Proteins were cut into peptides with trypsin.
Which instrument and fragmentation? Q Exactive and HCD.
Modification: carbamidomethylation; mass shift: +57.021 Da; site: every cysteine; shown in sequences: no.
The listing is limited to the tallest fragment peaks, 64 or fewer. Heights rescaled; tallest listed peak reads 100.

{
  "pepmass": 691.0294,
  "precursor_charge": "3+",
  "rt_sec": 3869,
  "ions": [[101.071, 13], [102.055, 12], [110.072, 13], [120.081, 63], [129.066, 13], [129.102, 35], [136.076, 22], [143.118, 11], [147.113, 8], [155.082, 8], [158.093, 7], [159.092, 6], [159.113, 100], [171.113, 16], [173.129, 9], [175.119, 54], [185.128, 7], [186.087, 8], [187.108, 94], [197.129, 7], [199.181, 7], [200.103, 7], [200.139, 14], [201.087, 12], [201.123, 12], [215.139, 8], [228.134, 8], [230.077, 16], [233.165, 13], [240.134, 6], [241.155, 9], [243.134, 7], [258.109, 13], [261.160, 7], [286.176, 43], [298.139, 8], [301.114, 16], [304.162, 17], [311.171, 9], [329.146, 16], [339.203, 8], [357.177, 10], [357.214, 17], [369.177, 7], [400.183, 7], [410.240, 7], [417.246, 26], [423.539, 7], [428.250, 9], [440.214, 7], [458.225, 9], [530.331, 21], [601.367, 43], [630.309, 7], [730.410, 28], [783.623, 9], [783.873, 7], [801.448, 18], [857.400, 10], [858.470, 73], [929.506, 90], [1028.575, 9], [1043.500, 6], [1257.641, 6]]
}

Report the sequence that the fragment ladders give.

The precursor at m/z 691.0294 with charge 3+ has a neutral mass of 2070.066 Da.

y ions, from the C-terminus, starting at water plus a proton (19.018):
y1 175.119: +156.101 = R
y2 304.162: +129.043 = E
y3 417.246: +113.084 = L/I
y4 530.331: +113.085 = L/I
y5 601.367: +71.036 = A
y6 730.410: +129.043 = E
y7 801.448: +71.038 = A
y8 858.470: +57.022 = G
y9 929.506: +71.036 = A
y10 1028.575: +99.069 = V
y12 1257.641: +229.066 = a gap, perhaps D + N
What is left from the last y ion to MH+: 813.43 = an unread stretch

The b ladder begins at 1.007 (a proton) and is read from the N-terminus:
b2 187.108: +186.101 = a gap, perhaps S + V
b3 286.176: +99.068 = V
b4 357.214: +71.038 = A
b5 428.250: +71.036 = A
b7 630.309: +202.059 = a gap, perhaps A + M, or D + S
b? 1043.500: +413.191 = an unread stretch

Joining the ladders at b 630.309 and y 1257.641: 184.13 = a gap, perhaps A + L/I

Partial sequence: (186.101 Da)VAA(202.059 Da)(184.13 Da)(229.066 Da)VAGAEALLER. L is written for L/I.

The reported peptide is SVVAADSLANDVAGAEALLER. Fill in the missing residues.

- SV: calculated 186.100, observed 186.101
- DS: calculated 202.059, observed 202.059
- LA: calculated 184.121, observed 184.13
- ND: calculated 229.070, observed 229.066
Calculated mass 2070.059 Da; observed 2070.066 Da.

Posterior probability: 99%
Explained peaks: 175.119 -> y1, 304.162 -> y2, 417.246 -> y3, 530.331 -> y4, 601.367 -> y5, 730.410 -> y6, 801.448 -> y7, 858.470 -> y8, 929.506 -> y9, 1028.575 -> y10, 1257.641 -> y12, 187.108 -> b2, 286.176 -> b3, 357.214 -> b4, 428.250 -> b5, 630.309 -> b7, 1043.500 -> b11, 158.093 -> y1-NH3, 339.203 -> b4-H2O, 410.240 -> b5-H2O, 159.113 -> a2, 101.071 -> int. AG-CO, 129.066 -> int. AG, 143.118 -> int. VA-CO, 171.113 -> int. VA, 173.129 -> int. SL-CO, 185.128 -> int. LA, 186.087 -> int. AN, 200.103 -> int. AGA, 201.087 -> int. AE, 201.123 -> int. SL, 215.139 -> int. LE-CO, 228.134 -> int. VAG, 230.077 -> int. ND, 243.134 -> int. LE, 258.109 -> int. AAD, 301.114 -> int. AND, 329.146 -> int. NDV, 357.177 -> int. VAAD, 400.183 -> int. ANDV, 102.055 -> Imm-E